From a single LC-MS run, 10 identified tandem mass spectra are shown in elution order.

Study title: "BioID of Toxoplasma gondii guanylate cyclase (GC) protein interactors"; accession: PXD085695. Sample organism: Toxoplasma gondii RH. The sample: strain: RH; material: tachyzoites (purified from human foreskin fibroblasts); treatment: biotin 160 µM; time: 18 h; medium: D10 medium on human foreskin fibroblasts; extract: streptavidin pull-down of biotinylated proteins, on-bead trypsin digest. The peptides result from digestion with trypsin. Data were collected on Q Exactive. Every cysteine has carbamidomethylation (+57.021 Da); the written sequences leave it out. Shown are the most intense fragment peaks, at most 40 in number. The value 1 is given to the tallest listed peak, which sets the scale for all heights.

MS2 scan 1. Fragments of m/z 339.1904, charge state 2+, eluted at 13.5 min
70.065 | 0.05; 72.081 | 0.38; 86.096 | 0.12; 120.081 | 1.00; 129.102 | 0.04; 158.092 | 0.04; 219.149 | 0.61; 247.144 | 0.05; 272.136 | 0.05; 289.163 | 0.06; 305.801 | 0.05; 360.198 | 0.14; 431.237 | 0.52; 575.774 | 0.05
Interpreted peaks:
mz,ion
289.163,y3
360.198,y4
431.237,y5
247.144,b2
158.092,y1-NH3
272.136,y3-NH3
219.149,a2
72.081,imm. V
120.081,imm. F
Peptide call: FVAAGGR (98%)
Formula: C30H48N10O8
Calculated monoisotopic mass: 676.3657 Da
Protein match: SAC3/GANP family protein (BN1205_009440, V5B154)
Order not fixed by the main ion series: F1-V2, G5-R7

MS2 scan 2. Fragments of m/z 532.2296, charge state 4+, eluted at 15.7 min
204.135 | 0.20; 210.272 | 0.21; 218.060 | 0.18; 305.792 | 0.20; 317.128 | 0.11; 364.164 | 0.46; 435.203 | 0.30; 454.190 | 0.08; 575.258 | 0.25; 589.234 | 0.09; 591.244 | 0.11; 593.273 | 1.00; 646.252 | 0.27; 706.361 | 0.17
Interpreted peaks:
mz,ion
204.135,y2
364.164,y3
435.203,y4
593.273,y6
706.361,y7
218.060,b2
317.128,b3
454.190,b4
591.244,b5
589.234,b10^2
646.252,b11^2
575.258,y6-H2O
Peptide call: CGVHHYHGDNNELGTACGK (99%)
Formula: C86H128N30O30S2
Calculated monoisotopic mass: 2124.8854 Da
Protein match: 60S ribosomal protein L30, putative (BN1205_023410, B9PGL1)
Order not fixed by the main ion series: C1-G2, Y6-N10, G14-T15, G18-K19

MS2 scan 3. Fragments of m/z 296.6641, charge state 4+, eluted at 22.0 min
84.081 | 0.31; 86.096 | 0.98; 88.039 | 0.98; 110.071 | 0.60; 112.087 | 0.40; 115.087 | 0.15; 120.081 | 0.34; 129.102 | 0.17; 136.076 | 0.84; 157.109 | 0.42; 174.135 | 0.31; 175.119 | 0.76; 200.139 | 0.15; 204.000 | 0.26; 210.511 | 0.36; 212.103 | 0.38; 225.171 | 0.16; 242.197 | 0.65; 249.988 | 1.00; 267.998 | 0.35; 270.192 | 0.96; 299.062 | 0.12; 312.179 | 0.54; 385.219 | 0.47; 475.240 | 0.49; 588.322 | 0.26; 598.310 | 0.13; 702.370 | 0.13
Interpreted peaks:
mz,ion
175.119,y1
312.179,y2
475.240,y3
588.322,y4
702.370,y5
270.192,b2
385.219,b3
157.109,y1-H2O
242.197,a2
212.103,internal PN
86.096,imm. L/I
88.039,imm. D
110.071,imm. H
112.087,imm. R-NH3
136.076,imm. Y
Peptide call: RLDPNLYHR (99%)
Formula: C52H82N18O14
Calculated monoisotopic mass: 1182.6258 Da
Protein match: Acetyl-coA carboxylase (BN1205_071180, V4YZX5)
Order not fixed by the main ion series: R1-L2

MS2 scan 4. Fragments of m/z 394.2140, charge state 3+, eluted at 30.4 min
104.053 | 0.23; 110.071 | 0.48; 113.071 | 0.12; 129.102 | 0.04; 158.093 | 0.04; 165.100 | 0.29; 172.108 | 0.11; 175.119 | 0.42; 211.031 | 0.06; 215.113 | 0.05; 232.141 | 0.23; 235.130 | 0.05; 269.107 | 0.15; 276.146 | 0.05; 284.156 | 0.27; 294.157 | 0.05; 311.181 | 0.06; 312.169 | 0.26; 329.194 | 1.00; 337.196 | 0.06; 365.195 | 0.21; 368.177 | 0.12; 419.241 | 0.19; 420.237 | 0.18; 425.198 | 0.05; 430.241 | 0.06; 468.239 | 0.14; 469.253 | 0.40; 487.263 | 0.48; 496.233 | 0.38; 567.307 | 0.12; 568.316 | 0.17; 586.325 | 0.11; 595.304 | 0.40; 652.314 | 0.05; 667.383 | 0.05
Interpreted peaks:
mz,ion
175.119,y1
232.141,y2
329.194,y3
165.100,y3^2
430.241,y4
487.263,y5
586.325,y6
365.195,b4
496.233,b5
595.304,b6
158.093,y1-NH3
215.113,y2-NH3
311.181,y3-H2O
312.169,y3-NH3
469.253,y5-H2O
235.130,y5-H2O^2
568.316,y6-H2O
667.383,y7-H2O
337.196,a4
468.239,a5
567.307,a6
269.107,internal HM
294.157,internal GVH
368.177,internal VHM
425.198,internal GVHM
104.053,imm. M
110.071,imm. H
Peptide call: AGVHMVVGTPGR (99%)
Formula: C50H85N17O14S
Calculated monoisotopic mass: 1179.6183 Da
Protein match: RNA helicase (BN1205_001330, A0A0F7VFL4)
Order not fixed by the main ion series: A1-H4

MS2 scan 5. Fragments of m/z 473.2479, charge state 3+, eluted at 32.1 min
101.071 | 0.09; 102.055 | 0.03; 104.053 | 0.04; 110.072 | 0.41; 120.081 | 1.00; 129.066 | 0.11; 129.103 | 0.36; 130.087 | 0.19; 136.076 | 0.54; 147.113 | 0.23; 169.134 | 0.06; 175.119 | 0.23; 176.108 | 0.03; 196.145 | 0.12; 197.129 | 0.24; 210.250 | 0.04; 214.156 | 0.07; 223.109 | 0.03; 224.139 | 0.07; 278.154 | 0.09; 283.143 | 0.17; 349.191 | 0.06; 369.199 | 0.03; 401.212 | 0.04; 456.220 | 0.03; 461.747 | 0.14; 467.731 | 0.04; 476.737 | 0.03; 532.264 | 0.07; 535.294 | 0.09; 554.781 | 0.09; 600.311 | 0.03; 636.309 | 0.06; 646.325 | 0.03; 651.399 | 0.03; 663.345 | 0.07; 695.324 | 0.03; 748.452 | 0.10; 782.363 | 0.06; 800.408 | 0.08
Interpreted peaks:
mz,ion
147.113,y1
278.154,y2
349.191,y3
535.294,y5
663.345,y6
800.408,y7
636.309,b11^2
129.103,y1-H2O
130.087,y1-NH3
646.325,y6-NH3
456.220,y8-NH3^2
224.139,b2-H2O
600.311,b5-H2O
476.737,b8-H2O^2
101.071,a1
214.156,a2
104.053,imm. M
110.072,imm. H
120.081,imm. F
Peptide call: QIFTQHQSVAMK (99%)
Formula: C62H100N18O18S
Calculated monoisotopic mass: 1416.7184 Da
Protein match: Vesicle-fusing ATPase (BN1205_009910, B9PVD8)
Order not fixed by the main ion series: Q1-Q5, S8-V9

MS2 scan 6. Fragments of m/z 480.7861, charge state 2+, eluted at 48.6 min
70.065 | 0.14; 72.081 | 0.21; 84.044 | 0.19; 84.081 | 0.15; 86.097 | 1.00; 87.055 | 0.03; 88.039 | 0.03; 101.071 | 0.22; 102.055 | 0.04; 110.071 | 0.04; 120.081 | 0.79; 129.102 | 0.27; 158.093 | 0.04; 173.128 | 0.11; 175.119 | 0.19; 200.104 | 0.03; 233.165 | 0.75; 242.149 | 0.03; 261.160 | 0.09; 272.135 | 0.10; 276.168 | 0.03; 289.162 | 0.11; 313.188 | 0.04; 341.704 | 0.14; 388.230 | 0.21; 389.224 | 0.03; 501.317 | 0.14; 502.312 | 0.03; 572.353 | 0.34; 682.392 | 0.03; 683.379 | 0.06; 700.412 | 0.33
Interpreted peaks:
mz,ion
175.119,y1
289.162,y2
388.230,y3
501.317,y4
572.353,y5
700.412,y6
261.160,b2
389.224,b3
158.093,y1-NH3
272.135,y2-NH3
683.379,y6-NH3
233.165,a2
200.104,internal QA
242.149,internal IQ
313.188,internal IQA
72.081,imm. V
84.044,imm. Q-NH3
86.097,imm. L/I
87.055,imm. N
101.071,imm. Q
120.081,imm. F
Peptide call: FIQALVNR (99%)
Formula: C44H73N13O11
Calculated monoisotopic mass: 959.5553 Da
Protein match: fructose-bisphosphatase (BN1205_004290, A0A0F7VES8)
Order not fixed by the main ion series: F1-I2

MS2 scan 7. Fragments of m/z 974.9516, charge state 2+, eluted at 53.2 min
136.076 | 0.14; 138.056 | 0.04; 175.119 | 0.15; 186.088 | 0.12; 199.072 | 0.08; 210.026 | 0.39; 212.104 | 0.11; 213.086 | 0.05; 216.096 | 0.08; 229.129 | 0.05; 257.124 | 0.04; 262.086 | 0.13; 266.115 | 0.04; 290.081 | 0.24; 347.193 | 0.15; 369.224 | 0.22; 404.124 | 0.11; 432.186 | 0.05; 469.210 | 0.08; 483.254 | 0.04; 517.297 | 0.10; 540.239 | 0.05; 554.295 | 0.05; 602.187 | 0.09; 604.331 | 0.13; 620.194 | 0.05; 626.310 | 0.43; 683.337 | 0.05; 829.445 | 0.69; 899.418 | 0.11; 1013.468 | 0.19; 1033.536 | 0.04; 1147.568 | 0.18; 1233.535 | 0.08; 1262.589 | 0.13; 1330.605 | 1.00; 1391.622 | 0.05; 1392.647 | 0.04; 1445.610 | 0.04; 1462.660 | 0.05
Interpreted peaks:
mz,ion
347.193,y3
517.297,y5
604.331,y6
829.445,y9
1033.536,y11
1147.568,y13
1262.589,y14
1391.622,y15
1462.660,y16
186.088,b3
257.124,b4
469.210,b6-H2O
540.239,b7-H2O
229.129,a4
216.096,internal GAS
483.254,internal PGASGI
Peptide call: GAGAETAEDGGGFPGASGIAEK (99%)
Formula: C81H125N23O33
Calculated monoisotopic mass: 1947.8810 Da
Protein match: Actin like protein ALP2a (BN1205_076500, B6KB45)
Order not fixed by the main ion series: G1-G3, E5-T6, G12-F13, P14-A16, G18-I19, A20-K22

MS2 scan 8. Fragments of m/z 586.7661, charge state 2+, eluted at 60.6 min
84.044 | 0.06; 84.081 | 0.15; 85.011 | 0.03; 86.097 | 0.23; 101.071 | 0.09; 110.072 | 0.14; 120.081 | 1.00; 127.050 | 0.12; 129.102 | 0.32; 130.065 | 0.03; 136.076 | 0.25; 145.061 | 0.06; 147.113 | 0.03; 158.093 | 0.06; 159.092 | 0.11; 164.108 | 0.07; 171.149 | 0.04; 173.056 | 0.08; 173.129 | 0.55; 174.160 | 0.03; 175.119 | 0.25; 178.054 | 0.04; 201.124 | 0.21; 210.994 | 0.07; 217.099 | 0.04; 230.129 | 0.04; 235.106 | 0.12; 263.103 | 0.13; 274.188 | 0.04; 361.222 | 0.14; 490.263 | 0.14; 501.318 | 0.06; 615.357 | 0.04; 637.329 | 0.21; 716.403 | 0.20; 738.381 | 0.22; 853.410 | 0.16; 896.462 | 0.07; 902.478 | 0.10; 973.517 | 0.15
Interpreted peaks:
mz,ion
175.119,y1
274.188,y2
361.222,y3
490.263,y4
637.329,y5
738.381,y6
853.410,y7
173.056,b2
158.093,y1-NH3
145.061,a2
235.106,internal DF-CO
263.103,internal DF
84.044,imm. E-H2O
120.081,imm. F
Peptide call: GDFDTFESVR (99%)
Formula: C51H73N13O19
Calculated monoisotopic mass: 1171.5146 Da
Protein match: ATP-binding cassette sub-family F member 1 (BN1205_010090, A0A0F7URF8)
Order not fixed by the main ion series: G1-D2
Apparently also in the isolation window: TVAWTNALAAR (2+, m/z 587.32): b2 201.124, y5 501.318, y6 615.357, y7 716.403, y9 973.517

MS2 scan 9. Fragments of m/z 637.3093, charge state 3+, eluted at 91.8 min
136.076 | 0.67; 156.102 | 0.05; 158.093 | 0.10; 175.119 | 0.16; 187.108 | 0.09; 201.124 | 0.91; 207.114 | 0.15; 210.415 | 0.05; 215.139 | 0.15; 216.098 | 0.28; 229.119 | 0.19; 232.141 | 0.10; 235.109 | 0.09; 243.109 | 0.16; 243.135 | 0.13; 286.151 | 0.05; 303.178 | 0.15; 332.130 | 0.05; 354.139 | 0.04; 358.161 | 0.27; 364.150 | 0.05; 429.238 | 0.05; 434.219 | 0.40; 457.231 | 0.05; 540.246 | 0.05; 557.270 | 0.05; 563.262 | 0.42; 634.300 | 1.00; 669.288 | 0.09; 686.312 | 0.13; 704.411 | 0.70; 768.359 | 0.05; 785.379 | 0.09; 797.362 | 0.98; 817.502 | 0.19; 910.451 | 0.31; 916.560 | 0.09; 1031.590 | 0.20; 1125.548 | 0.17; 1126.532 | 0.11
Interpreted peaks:
mz,ion
175.119,y1
232.141,y2
303.178,y3
434.219,y4
563.262,y5
634.300,y6
797.362,y7
910.451,y8
1125.548,y10
229.119,b2
686.312,b7
785.379,b8
158.093,y1-NH3
286.151,y3-NH3
540.246,b5-H2O
669.288,b7-NH3
768.359,b8-NH3
201.124,a2
187.108,internal VS
207.114,internal YA-CO
216.098,internal SQ
235.109,internal YA
243.109,internal QN
332.130,internal AEM
364.150,internal YAE
136.076,imm. Y
Peptide call: DISQNGAVSQLYAEMAGR (99%)
Formula: C79H128N24O29S
Calculated monoisotopic mass: 1908.9000 Da
Protein match: 60S ribosomal protein L18a (BN1205_072060, B9PLQ2)
Order not fixed by the main ion series: D1-I2, S3-A7, S9-Q10

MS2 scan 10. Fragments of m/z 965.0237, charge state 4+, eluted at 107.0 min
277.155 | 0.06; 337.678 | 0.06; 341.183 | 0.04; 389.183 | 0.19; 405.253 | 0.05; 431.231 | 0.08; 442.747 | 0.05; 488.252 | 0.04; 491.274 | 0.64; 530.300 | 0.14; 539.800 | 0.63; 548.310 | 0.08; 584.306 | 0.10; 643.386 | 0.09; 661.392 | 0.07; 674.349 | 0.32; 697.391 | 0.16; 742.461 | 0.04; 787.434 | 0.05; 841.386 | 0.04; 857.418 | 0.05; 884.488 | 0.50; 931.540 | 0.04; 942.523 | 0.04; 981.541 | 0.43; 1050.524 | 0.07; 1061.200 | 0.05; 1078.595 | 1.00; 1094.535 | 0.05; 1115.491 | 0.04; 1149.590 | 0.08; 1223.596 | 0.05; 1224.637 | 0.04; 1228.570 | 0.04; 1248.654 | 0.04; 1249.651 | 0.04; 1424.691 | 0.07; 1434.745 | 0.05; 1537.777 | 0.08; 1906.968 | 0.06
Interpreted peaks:
mz,ion
674.349,y6
337.678,y6^2
787.434,y7
884.488,y8
442.747,y8^2
981.541,y9
491.274,y9^2
1078.595,y10
539.800,y10^2
277.155,b2
548.310,b5
661.392,b6
431.231,b4-H2O
530.300,b5-H2O
643.386,b6-H2O
341.183,internal PDK
405.253,internal IPPP
584.306,internal PDKTAA
Peptide call: YLATVIVNGPLTPLVNADACPDKTAAIPPPLPSSVER (90%)
Formula: C173H282N44O53S
Calculated monoisotopic mass: 3856.0445 Da
Protein match: pyruvate carboxylase (BN1205_032410, V4YQK1)
Order not fixed by the main ion series: Y1-L2, A3-V5, V7-I27, P32-R37